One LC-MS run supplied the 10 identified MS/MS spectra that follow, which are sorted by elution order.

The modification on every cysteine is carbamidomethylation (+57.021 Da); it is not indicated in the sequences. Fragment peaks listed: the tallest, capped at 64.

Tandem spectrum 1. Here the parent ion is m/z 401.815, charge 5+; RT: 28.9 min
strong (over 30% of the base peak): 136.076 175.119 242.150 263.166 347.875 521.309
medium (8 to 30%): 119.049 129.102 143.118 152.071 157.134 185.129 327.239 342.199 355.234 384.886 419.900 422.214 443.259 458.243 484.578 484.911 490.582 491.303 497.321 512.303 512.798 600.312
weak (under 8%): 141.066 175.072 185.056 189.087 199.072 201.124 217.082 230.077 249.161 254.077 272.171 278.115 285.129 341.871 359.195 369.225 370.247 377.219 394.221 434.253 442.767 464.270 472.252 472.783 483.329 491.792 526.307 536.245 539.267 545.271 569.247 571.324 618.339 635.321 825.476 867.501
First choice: IAGLYNDSEPPRKTMRR with an M+1 precursor [0.90]
Modified residues: none
From protein: SAGA-associated factor 29 (SGF29, Q96ES7)
Fragment assignments: Y immonium = 136.076, a2 = 157.134, y1 = 175.119, b2 = 185.129, int. SE-CO = 189.087, int. SE-H2O = 199.072, int. SE = 217.082, int. ND = 230.077, b3 = 242.150, int. YN = 278.115, a4 = 327.239, y8+++ = 347.875, b4 = 355.234, y10+++ = 419.900, y11+++ = 458.243, y7-NH3++ = 464.270, y7++ = 472.783, y8-H2O++ = 512.303, y8-NH3++ = 512.798, y8++ = 521.309

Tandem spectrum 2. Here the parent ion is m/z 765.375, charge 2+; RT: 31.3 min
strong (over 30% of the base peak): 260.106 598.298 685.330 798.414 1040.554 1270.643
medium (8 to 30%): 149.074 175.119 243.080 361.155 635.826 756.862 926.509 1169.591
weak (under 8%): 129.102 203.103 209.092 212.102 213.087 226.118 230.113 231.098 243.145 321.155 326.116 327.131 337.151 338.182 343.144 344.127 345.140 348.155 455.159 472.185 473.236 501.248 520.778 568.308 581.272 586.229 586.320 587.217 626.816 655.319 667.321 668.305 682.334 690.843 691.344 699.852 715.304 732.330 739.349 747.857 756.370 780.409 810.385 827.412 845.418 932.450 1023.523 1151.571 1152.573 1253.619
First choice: MQTENKISPYYR [0.99]
Modified residues: none
From protein: SAGA-associated factor 29 (SGF29, Q96ES7)
Fragment assignments: y1 = 175.119, int. TE-CO = 203.103, int. QT-H2O = 212.102, int. TE-H2O = 213.087, int. QT = 230.113, int. TE = 231.098, b2-NH3 = 243.080, int. NK = 243.145, b2 = 260.106, y2-NH3 = 321.155, int. TEN-H2O = 327.131, y2 = 338.182, b3-H2O = 343.144, b3-NH3 = 344.127, int. TEN = 345.140, int. SPY = 348.155, b3 = 361.155, b4-H2O = 472.185, int. TENK = 473.236, y3 = 501.248, y8++ = 520.778, y4-NH3 = 581.272, b5-H2O = 586.229, b5-NH3 = 587.217, y4 = 598.298, y10-H2O++ = 626.816, y10++ = 635.826, y5-H2O = 667.321, y5-NH3 = 668.305, y5 = 685.330, y11-H2O++ = 690.843, y11-NH3++ = 691.344, y11++ = 699.852, b6-NH3 = 715.304, b6 = 732.330, parent-H2O++ = 756.370, parent-NH3++ = 756.862, y6-H2O = 780.409, y6 = 798.414, b7-H2O = 827.412, b7 = 845.418, y7 = 926.509, b8 = 932.450, y8-NH3 = 1023.523, y8 = 1040.554, y9-NH3 = 1152.573, y9 = 1169.591, y10-NH3 = 1253.619, y10 = 1270.643

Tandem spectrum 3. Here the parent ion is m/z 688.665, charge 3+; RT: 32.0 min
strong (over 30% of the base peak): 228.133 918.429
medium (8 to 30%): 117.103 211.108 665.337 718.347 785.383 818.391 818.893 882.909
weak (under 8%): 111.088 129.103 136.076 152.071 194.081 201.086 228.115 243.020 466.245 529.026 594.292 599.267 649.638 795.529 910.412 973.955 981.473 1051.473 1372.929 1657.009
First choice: VQAEAERLDQEEAQYQR with an M+1 precursor [0.90]
Modified residues: none
From protein: Beclin-1 (BECN1, Q14457)
Fragment assignments: Y immonium = 136.076, int. AE = 201.086, b2-NH3 = 211.108, b2 = 228.133, y3 = 466.245, y4 = 594.292, y5 = 665.337, y11++ = 718.347, y13++ = 818.391, y13++ iso1 = 818.893, y14++ = 882.909, y15++ = 918.429, y16-NH3++ = 973.955, y8 = 1051.473

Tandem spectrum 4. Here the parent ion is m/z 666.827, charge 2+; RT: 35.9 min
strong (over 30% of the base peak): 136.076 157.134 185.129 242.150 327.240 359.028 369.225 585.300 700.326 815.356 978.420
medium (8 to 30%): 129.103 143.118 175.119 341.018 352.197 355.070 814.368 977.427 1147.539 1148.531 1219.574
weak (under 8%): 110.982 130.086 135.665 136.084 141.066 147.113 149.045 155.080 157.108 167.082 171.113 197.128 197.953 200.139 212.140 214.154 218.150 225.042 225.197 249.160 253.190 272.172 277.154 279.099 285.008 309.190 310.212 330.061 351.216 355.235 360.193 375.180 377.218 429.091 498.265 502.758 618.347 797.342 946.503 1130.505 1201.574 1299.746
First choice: IAGLYN[Deamidated]DSEPPR [0.99]
Modified residues: deamidation on N6
From protein: SAGA-associated factor 29 (SGF29, Q96ES7)
Fragment assignments: Y immonium = 136.076, int. GL-CO = 143.118, y1-H2O = 157.108, a2 = 157.134, int. GL = 171.113, y1 = 175.119, b2 = 185.129, a3 = 214.154, b3 = 242.150, int. LY-CO = 249.160, y2 = 272.172, int. LY = 277.154, int. YN[Deamidated] = 279.099, a4 = 327.240, y3-H2O = 351.216, y3-NH3 = 352.197, b4 = 355.235, y3 = 369.225, y4 = 498.265, y5 = 585.300, y6 = 700.326, y7-H2O = 797.342, y7 = 815.356, y8 = 978.420, y10-H2O = 1130.505, y10 = 1148.531

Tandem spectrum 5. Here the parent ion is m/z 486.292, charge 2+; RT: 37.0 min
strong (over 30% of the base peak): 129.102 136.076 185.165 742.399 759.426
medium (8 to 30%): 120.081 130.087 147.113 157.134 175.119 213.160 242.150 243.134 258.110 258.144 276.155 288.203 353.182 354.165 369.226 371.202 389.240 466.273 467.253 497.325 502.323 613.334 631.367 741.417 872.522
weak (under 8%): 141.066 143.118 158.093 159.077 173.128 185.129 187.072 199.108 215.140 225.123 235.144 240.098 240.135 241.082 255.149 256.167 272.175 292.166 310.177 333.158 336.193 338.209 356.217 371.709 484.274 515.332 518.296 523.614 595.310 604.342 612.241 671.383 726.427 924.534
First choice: VLQEILEK [0.99]
Modified residues: none
From protein: YEATS domain-containing protein 2 (YEATS2, Q9ULM3)
Fragment assignments: y1-H2O = 129.102, y1-NH3 = 130.087, y1 = 147.113, a2 = 185.165, b2 = 213.160, int. EI-CO = 215.140, int. EI-H2O = 225.123, int. QE-H2O = 240.098, int. LQ = 242.150, int. EI = 243.134, int. QE = 258.110, y2-H2O = 258.144, y2 = 276.155, int. EIL-H2O = 338.209, int. EIL = 356.217, y3 = 389.240, int. LQEI = 484.274, y4 = 502.323, y5 = 631.367, y6-H2O = 741.417, y6-NH3 = 742.399, y6 = 759.426

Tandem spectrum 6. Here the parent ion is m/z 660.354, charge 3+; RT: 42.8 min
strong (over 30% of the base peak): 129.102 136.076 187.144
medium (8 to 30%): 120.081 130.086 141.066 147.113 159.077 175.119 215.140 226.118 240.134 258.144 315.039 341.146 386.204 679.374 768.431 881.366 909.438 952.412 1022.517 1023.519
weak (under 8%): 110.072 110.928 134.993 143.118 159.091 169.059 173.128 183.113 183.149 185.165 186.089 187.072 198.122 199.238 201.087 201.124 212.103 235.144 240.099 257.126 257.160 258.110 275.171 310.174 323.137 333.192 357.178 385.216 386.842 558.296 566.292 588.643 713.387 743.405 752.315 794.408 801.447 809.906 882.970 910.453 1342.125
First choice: TLKEEVQKLDDLYQQK with an M+1 precursor [0.85]
Modified residues: none
From protein: Kinetochore protein NDC80 homolog (NDC80, O14777)
Fragment assignments: y1-H2O = 129.102, y1-NH3 = 130.086, Y immonium = 136.076, y1 = 147.113, a2 = 187.144, b2 = 215.140, y2-H2O = 257.160, y2-NH3 = 258.144, y2 = 275.171, int. EVQ = 357.178, y3-NH3 = 386.204, y4 = 566.292, y14+++ = 588.643, y5 = 679.374, y6 = 794.408, y13-NH3++ = 809.906, y7 = 909.438, y8 = 1022.517, y8 iso1 = 1023.519

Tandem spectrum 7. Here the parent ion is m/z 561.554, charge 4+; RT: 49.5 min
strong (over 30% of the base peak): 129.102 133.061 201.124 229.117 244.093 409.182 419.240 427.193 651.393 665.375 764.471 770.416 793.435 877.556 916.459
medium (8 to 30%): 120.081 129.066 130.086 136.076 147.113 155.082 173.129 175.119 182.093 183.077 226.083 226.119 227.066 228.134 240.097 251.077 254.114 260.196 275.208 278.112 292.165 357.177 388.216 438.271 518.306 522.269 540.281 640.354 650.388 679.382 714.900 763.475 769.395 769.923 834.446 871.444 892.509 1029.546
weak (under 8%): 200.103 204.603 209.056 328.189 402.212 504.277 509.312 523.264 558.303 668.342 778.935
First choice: QAASSLQQASLKLFEMAYKK with an M+1 precursor [0.90]
Modified residues: none
From protein: Stress-70 protein, mitochondrial (HSPA9, P38646)
Fragment assignments: F immonium = 120.081, y1-H2O = 129.102, y1-NH3 = 130.086, Y immonium = 136.076, y1 = 147.113, b2-H2O = 182.093, b2-NH3 = 183.077, b2 = 200.103, b3-NH3 = 254.114, y2 = 275.208, b5-H2O = 427.193, y3 = 438.271, y4 = 509.312, b6-H2O = 540.281, y5 = 640.354, b7-H2O = 668.342, y11++ = 679.382, y12++ = 714.900, y6 = 769.395, y13-H2O++ = 769.923, y13-NH3++ = 770.416, y13++ = 778.935, y14-NH3++ = 834.446, y7 = 916.459, y8 = 1029.546

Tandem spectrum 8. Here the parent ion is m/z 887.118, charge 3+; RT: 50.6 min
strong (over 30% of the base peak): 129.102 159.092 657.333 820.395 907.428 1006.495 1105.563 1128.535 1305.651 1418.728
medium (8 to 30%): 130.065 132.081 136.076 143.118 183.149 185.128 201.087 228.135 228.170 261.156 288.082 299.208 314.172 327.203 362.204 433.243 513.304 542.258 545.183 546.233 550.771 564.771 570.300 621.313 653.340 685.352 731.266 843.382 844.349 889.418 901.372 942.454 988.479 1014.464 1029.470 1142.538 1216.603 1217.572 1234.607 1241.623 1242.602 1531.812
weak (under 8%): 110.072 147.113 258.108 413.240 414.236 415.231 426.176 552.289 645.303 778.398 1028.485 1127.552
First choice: VKAVDGDEQWILAEVVSYSHATNK [0.99]
Modified residues: none
From protein: SAGA-associated factor 29 (SGF29, Q96ES7)
Fragment assignments: H immonium = 110.072, y1-H2O = 129.102, Y immonium = 136.076, y1 = 147.113, W immonium = 159.092, int. LA = 185.128, int. AE = 201.087, b2 = 228.170, int. EQ = 258.108, y2 = 261.156, int. DGD = 288.082, b3 = 299.208, int. LAE = 314.172, y3 = 362.204, int. LAEV = 413.240, int. KAVD = 414.236, y4-H2O = 415.231, y4 = 433.243, b5 = 513.304, y5-H2O = 552.289, b10++ = 564.771, y5 = 570.300, b11++ = 621.313, y6 = 657.333, b7 = 685.352, y7 = 820.395, y8-H2O = 889.418, y8 = 907.428, b9 = 942.454, y9-H2O = 988.479, y9 = 1006.495, y10 = 1105.563, b10 = 1128.535, y11-NH3 = 1217.572, y11 = 1234.607, b11 = 1241.623, y12 = 1305.651, y13 = 1418.728, y14 = 1531.812

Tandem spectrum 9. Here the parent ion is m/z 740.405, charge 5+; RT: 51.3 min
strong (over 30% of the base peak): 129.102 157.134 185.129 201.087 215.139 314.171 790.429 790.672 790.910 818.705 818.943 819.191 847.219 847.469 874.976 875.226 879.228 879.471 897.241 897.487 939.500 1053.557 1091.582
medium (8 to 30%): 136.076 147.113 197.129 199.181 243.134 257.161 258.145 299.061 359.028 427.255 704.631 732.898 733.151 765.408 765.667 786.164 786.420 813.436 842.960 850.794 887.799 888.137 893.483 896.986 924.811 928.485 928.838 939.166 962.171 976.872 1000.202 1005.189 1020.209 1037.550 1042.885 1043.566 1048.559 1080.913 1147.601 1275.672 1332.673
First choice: IAELLTELHQLIKQTQEERSRSEHNLVNIQK [0.90]
Modified residues: none
From protein: SAGA-associated factor 29 (SGF29, Q96ES7)
Fragment assignments: y1-H2O = 129.102, y1 = 147.113, a2 = 157.134, b2 = 185.129, y2-H2O = 257.161, y2-NH3 = 258.145, b3 = 314.171, b4 = 427.255, y21+++ = 850.794, y22+++ = 893.483, y23+++ = 939.166, y23+++ iso1 = 939.500, y24+++ = 976.872, y26+++ = 1053.557

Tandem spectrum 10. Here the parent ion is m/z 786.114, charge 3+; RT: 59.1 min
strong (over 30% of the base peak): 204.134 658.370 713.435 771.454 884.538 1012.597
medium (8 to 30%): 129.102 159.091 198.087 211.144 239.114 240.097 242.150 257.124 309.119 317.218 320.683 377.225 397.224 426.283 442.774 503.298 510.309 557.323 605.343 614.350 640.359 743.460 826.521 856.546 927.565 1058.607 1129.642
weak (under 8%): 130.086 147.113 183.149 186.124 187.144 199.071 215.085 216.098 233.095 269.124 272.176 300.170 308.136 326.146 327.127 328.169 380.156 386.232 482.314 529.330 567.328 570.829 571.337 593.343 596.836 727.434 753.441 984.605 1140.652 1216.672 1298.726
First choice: RGVLMTLLQQSAMTLPLWIGK [0.99]
Modified residues: none
From protein: SAGA-associated factor 29 (SGF29, Q96ES7)
Fragment assignments: y1-H2O = 129.102, y1-NH3 = 130.086, y1 = 147.113, W immonium = 159.091, int. LP-CO = 183.149, y2-H2O = 186.124, int. QS-H2O = 198.087, y2 = 204.134, int. LP = 211.144, int. MT-H2O = 215.085, int. QS = 216.098, int. MT = 233.095, int. LQ = 242.150, int. QQ = 257.124, int. LW-CO = 272.176, int. LW = 300.170, y3 = 317.218, b6-H2O++ = 320.683, b7-H2O++ = 377.225, b7++ = 386.232, int. PLW = 397.224, b4 = 426.283, b8++ = 442.774, y4 = 503.298, int. LPLW = 510.309, a5 = 529.330, b5 = 557.323, int. PLWIG = 567.328, b10++ = 570.829, b11-H2O++ = 605.343, b11++ = 614.350, b6-H2O = 640.359, b6 = 658.370, y6 = 713.435, a7 = 743.460, b7-H2O = 753.441, b7 = 771.454, y7 = 826.521, a8 = 856.546, b8 = 884.538, y8 = 927.565, a9 = 984.605, b9 = 1012.597, y9 = 1058.607, y10 = 1129.642, b10 = 1140.652, y11 = 1216.672, b12 = 1298.726

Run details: The biological source of the sample is Homo sapiens. Cleavage enzyme: trypsin. The experiment used HCD for fragmentation.